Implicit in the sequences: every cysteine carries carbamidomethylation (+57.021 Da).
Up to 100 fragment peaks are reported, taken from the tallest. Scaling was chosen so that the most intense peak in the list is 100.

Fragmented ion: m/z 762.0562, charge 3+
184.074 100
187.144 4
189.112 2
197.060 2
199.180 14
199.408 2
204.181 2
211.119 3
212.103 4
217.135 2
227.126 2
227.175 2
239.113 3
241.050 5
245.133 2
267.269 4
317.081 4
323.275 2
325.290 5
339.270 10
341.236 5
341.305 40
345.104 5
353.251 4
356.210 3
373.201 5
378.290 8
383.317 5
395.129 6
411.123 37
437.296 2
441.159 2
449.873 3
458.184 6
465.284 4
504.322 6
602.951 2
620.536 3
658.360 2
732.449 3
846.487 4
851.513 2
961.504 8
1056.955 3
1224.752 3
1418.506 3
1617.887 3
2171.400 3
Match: NHDVTEQPMVLEKTASLMLK (speculative) / SRGKVEIDQQQLTQQQLNGN (speculative)
Different peptides fit this precursor.
Neutral mass: 2283.147 Da
Fragment assignments, taking the likeliest candidate: 504.322: y4 | 184.074: b3 2+

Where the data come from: Organism(s): Homo sapiens. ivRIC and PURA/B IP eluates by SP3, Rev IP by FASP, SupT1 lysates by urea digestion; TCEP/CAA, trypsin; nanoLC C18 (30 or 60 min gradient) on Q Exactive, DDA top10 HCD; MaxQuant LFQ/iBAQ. Proteolysis: trypsin. Recorded on Q Exactive. Charge deconvolution was applied to those fragments whose charge was readable.